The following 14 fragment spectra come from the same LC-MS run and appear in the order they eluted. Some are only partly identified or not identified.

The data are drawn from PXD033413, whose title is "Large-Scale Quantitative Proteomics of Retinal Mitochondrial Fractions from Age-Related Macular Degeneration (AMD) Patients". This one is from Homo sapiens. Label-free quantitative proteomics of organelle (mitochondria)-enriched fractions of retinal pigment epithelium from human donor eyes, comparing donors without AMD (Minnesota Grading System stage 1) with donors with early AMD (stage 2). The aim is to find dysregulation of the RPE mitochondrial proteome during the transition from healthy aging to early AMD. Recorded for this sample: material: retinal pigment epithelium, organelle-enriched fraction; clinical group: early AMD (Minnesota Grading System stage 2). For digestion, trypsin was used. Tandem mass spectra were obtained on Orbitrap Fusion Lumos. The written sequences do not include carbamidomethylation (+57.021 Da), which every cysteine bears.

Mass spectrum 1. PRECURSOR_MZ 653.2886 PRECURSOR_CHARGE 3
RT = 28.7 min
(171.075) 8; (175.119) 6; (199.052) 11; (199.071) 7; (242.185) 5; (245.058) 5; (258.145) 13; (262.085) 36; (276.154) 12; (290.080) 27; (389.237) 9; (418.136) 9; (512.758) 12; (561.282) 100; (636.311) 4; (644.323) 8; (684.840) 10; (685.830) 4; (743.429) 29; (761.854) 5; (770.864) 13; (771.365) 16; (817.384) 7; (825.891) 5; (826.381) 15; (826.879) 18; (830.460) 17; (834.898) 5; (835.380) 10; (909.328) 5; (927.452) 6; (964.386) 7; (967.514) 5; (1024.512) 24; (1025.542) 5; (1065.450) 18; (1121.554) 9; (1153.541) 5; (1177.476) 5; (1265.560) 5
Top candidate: CEQGDGGTEGHSPSGILEK
Estimated confidence: 0.90
Other candidates: n/a
Molecular formula: C78H124N24O33S | Source protein: Band 3 anion transport protein (SLC4A1, P02730) | Residues: 201-219 | Cleavage: one end was not made by the enzyme
Interpreted peaks:
258.145 → y2-H2O
262.085 → a2
276.154 → y2
290.080 → b2
389.237 → y3
418.136 → b3
684.840 → y14++
743.429 → y7
761.854 → y16-H2O++
770.864 → y16++
771.365 → y16++ iso1
825.891 → y17-H2O++
826.381 → y17-NH3++
826.879 → y17-NH3++ iso1
830.460 → y8
834.898 → y17++
967.514 → y9

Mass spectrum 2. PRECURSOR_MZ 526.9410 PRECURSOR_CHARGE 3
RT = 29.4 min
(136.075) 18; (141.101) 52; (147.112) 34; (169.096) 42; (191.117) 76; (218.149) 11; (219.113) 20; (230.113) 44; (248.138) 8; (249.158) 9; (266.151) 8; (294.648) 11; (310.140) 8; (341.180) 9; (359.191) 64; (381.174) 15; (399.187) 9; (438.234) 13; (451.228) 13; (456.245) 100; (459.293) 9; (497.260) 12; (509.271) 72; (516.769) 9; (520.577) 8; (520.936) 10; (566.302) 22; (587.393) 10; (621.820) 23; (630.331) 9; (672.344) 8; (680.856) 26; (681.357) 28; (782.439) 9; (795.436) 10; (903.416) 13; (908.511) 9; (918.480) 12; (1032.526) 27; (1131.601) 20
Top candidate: AFTQVNSEDKGALAK
Estimated confidence: 0.99
Other candidates: n/a
Molecular formula: C68H111N19O24 | Source protein: Large ribosomal subunit protein eL8 (RPL7A, P62424) | Residues: 203-217 | Cleavage: one end was not made by the enzyme
Interpreted peaks:
147.112 → y1
191.117 → a2
218.149 → y2
219.113 → b2
451.228 → y9-NH3++
459.293 → y5
516.769 → y10++
520.936 → precursor-H2O+++
566.302 → y11++
587.393 → y6
621.820 → y12-NH3++
630.331 → y12++
680.856 → y13++
681.357 → y13++ iso1
918.480 → y9
1032.526 → y10
1131.601 → y11

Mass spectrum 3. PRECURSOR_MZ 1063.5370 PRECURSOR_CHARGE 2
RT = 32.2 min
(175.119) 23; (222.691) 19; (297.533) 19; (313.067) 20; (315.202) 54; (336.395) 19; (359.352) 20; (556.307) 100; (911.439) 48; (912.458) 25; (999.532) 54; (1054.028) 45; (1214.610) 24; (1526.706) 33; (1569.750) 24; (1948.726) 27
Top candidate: KLELDGEKETAPEEPGSPAK at M+1
Estimated confidence: 0.60
Other candidates: n/a
Interpreted peaks:
315.202 → y3
556.307 → y6
911.439 → y9
1054.028 → precursor-H2O++
1214.610 → b11
1526.706 → y15
1569.750 → b14

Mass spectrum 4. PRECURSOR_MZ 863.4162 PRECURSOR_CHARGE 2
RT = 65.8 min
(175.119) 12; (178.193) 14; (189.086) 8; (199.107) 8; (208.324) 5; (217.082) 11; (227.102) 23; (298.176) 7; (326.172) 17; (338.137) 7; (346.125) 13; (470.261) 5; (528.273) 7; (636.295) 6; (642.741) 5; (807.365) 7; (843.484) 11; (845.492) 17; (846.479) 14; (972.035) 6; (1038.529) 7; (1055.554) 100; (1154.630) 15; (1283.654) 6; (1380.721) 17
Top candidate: SEEPEVPDQEGLQRI
Estimated confidence: 0.90
Other candidates: n/a
Molecular formula: C72H116N20O29 | Source protein: Protein spinster homolog 1 (SPNS1, Q9H2V7) | Residues: 36-50 | Cleavage: one end was not made by the enzyme
Interpreted peaks:
189.086 → a2
199.107 → int(EP-CO)
217.082 → b2
227.102 → int(EP)
326.172 → int(PEV)
346.125 → b3
528.273 → y9++
843.484 → y7
1038.529 → y9-NH3
1055.554 → y9
1154.630 → y10
1283.654 → y11
1380.721 → y12

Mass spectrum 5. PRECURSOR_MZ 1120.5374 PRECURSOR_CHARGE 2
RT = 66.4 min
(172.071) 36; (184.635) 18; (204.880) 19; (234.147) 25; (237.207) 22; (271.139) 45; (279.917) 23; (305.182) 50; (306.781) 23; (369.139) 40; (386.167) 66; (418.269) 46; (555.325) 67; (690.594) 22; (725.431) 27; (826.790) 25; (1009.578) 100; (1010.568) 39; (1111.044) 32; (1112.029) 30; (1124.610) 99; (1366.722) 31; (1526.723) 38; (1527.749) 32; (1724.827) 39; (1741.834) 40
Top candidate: NGVDINTCNQN(deam)GLNGLHLASK
Estimated confidence: 0.80
Other candidates: NGVDINTCNQNGLN(deam)GLHLASK (prob. 0.15)
The site of the modification is ambiguous.
Source protein: Ankyrin-1 (ANK1, P16157) | Residues: 34-54
Interpreted peaks under the best match:
172.071 → b2
234.147 → y2
271.139 → b3
305.182 → y3
369.139 → b4-NH3
386.167 → b4
418.269 → y4
555.325 → y5
725.431 → y7
1009.578 → y10
1112.029 → precursor-NH3++
1124.610 → y11
1366.722 → y13
1526.723 → y14
1724.827 → y16-NH3
1741.834 → y16

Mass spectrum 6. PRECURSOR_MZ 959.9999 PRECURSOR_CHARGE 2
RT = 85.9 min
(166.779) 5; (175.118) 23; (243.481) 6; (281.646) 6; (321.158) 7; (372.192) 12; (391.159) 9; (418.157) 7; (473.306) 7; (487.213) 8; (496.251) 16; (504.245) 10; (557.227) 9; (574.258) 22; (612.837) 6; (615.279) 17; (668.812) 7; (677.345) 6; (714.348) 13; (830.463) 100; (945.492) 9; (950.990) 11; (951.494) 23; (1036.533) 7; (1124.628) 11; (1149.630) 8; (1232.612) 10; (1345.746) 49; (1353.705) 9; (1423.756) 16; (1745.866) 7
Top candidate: SGDSARPVLLQVAESAYR
Estimated confidence: 0.90
Other candidates: n/a
Molecular formula: C82H135N25O28 | Source protein: Electrogenic aspartate/glutamate antiporter SLC25A13, mitochondrial (SLC25A13, Q9UJS0) | Residues: 314-331 | Cleavage: one end was not made by the enzyme
Interpreted peaks:
175.118 → y1
321.158 → y2-NH3
418.157 → b5
496.251 → y4
557.227 → b6-NH3
574.258 → b6
830.463 → y15++
950.990 → precursor-H2O++
951.494 → precursor-NH3++
1036.533 → y9
1149.630 → y10
1345.746 → y12
1423.756 → b14

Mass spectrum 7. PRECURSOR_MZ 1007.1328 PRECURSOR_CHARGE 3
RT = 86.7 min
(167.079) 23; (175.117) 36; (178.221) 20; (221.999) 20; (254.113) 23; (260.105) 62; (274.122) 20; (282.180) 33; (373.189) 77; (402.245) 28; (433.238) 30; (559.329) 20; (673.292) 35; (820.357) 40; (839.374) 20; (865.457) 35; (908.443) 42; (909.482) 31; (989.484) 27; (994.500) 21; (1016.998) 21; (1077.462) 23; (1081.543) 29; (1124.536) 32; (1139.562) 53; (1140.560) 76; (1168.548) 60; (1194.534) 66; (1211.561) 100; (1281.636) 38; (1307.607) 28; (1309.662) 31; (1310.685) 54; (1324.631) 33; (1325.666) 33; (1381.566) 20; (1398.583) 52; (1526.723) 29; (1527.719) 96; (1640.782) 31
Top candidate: TYHGDVFSTSSESPSIISSESDFR(cit)QVR
Estimated confidence: 0.40
Other candidates: n/a
Interpreted peaks:
175.117 → y1
402.245 → y3
559.329 → y4
673.292 → b6
820.357 → b7
839.374 → b16-H2O++
908.443 → y7
1077.462 → b10-H2O
1124.536 → y9
1194.534 → y10-NH3
1211.561 → y10
1307.607 → y11-NH3
1324.631 → y11
1398.583 → b13

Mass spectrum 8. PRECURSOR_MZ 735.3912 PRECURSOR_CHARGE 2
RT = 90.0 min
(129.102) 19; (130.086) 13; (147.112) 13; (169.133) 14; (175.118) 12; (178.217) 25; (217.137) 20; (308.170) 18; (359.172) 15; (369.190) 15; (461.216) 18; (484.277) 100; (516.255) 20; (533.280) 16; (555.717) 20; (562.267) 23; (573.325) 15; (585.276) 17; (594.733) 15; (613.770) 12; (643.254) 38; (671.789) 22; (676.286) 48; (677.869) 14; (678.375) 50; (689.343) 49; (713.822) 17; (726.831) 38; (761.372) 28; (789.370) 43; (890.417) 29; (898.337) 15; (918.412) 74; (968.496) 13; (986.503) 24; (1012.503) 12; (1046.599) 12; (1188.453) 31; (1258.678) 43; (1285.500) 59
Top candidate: VHAYFAPVTPPTAV
Estimated confidence: 0.60
Other candidates: n/a
Interpreted peaks:
308.170 → b3
484.277 → y5
533.280 → b10-H2O++
689.343 → b6
968.496 → b9-H2O
986.503 → b9

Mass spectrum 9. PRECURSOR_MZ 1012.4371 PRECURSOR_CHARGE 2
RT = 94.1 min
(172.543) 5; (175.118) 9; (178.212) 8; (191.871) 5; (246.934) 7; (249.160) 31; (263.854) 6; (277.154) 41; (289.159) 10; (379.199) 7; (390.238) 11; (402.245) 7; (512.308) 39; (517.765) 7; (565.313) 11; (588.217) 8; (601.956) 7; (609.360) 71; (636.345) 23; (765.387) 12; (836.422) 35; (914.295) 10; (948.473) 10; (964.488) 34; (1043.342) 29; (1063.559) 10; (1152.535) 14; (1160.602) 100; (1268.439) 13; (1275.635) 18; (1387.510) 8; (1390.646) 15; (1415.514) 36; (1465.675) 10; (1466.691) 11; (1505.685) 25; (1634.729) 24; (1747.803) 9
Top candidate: GAHEDCDEEPQFPPPSVI
Estimated confidence: 0.90
Other candidates: n/a
Molecular formula: C87H126N22O32S | Source protein: Electrogenic sodium bicarbonate cotransporter 4 (SLC4A5, Q9BY07) | Residues: 1090-1107 | Cleavage: one end was not made by the enzyme
Interpreted peaks:
379.199 → int(PPPS)
512.308 → y5
609.360 → y6
914.295 → b8
1043.342 → b9
1268.439 → b11
1415.514 → b12

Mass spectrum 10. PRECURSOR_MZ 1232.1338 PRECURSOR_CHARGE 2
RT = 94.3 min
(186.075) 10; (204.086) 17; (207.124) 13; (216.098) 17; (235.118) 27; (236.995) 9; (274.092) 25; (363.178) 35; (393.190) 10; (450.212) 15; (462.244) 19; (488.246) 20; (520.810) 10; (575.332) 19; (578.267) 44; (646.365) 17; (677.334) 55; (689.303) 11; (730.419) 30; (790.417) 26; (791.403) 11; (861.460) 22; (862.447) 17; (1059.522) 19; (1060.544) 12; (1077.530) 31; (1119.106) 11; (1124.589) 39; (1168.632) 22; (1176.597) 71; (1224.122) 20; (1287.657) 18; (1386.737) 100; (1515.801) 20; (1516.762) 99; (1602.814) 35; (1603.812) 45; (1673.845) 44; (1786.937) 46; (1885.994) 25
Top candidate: SQPHQVLASEPIPFSDLQQVSR
Estimated confidence: 0.90
Other candidates: n/a
Molecular formula: C108H171N31O35 | Source protein: Ragulator complex protein LAMTOR1 (LAMTOR1, Q6IAA8) | Residues: 113-134 | Cleavage: one end was not made by the enzyme
Interpreted peaks:
207.124 → int(PH-CO)
216.098 → b2
235.118 → int(PH)
363.178 → int(QPH)
450.212 → b4
462.244 → int(PHQV)
575.332 → int(PHQVL)
578.267 → b5
646.365 → int(PHQVLA)
677.334 → b6
730.419 → y6
790.417 → b7
861.460 → b8
1059.522 → b10-H2O
1077.530 → b10
1124.589 → y20++
1176.597 → y10
1287.657 → b12
1386.737 → y12
1602.814 → y14
1603.812 → y14 iso1
1673.845 → y15
1786.937 → y16
1885.994 → y17

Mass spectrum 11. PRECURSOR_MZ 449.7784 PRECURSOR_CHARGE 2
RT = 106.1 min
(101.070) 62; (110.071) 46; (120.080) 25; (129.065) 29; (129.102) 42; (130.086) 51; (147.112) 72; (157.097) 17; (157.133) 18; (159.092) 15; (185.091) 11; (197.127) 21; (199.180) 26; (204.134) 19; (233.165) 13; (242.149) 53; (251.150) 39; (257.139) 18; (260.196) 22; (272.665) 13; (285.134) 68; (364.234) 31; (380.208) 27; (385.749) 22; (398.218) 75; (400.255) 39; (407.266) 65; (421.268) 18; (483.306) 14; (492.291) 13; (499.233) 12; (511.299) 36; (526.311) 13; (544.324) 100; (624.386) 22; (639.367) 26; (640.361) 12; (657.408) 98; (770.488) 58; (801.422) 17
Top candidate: GALLHFLK
Estimated confidence: 0.99
Other candidates: n/a
Molecular formula: C44H71N11O9 | Source protein: Protein 4.2 (EPB42, P16452) | Residues: 216-223 | Cleavage: one end was not made by the enzyme
Interpreted peaks:
101.070 → a2
110.071 → H immonium
120.080 → F immonium
129.065 → b2
129.102 → y1-H2O
130.086 → y1-NH3
147.112 → y1
242.149 → b3
251.150 → int(LH)
257.139 → int(HF-CO)
260.196 → y2
272.665 → y4++
285.134 → int(HF)
364.234 → int(LLH)
385.749 → y6++
398.218 → int(LHF)
407.266 → y3
421.268 → y7++
492.291 → b5
511.299 → int(LLHF)
526.311 → y4-H2O
544.324 → y4
657.408 → y5
770.488 → y6

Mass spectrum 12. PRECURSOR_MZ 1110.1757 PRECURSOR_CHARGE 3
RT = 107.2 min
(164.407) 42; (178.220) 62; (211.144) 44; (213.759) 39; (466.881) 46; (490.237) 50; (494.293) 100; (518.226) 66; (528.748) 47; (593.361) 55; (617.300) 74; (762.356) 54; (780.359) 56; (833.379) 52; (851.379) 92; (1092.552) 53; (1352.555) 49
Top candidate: LPCVFICENNLYGMGTSTERAAASPDYYK at M+1
Estimated confidence: 0.40
Other candidates: n/a
Interpreted peaks:
211.144 → b2
617.300 → b5
780.359 → y14++

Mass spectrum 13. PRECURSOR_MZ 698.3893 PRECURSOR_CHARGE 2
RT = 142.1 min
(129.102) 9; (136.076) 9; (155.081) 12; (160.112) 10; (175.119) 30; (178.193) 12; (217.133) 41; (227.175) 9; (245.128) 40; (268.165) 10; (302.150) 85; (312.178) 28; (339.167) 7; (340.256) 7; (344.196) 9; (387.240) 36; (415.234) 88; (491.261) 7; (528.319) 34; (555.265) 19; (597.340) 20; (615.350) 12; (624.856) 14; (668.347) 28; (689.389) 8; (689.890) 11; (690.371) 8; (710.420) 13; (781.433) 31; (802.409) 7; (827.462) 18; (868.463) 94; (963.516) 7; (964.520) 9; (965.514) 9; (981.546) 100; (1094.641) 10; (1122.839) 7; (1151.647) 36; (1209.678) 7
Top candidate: EERPRILSIWP
Estimated confidence: 0.55
Other candidates: n/a
Interpreted peaks:
227.175 → int(IL)
302.150 → y2
415.234 → y3
597.340 → y5-H2O
615.350 → y5
668.347 → b5
689.389 → precursor-H2O++
689.890 → precursor-H2O++ iso1
710.420 → y6-H2O
781.433 → b6
964.520 → b8-NH3
981.546 → b8
1094.641 → b9

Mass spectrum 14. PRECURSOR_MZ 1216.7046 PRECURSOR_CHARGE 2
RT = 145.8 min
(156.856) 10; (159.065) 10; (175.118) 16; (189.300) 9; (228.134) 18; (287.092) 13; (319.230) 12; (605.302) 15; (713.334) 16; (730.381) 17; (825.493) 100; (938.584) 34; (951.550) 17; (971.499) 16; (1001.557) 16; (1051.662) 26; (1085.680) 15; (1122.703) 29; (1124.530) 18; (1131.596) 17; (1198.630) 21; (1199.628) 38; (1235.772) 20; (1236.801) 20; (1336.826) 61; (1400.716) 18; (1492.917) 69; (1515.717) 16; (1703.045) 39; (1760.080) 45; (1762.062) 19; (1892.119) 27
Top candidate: LNVNTMGPIGVTLALLPLLQQAR
Estimated confidence: 0.99
Other candidates: n/a
Molecular formula: C109H190N30O30S | Source protein: Retinol dehydrogenase 5 (RDH5, Q92781) | Residues: 133-155 | Cleavage: one end was not made by the enzyme
Interpreted peaks:
175.118 → y1
228.134 → b2
713.334 → b7-NH3
825.493 → y7
938.584 → y8
1051.662 → y9
1122.703 → y10
1235.772 → y11
1336.826 → y12
1492.917 → y14
1703.045 → y16
1760.080 → y17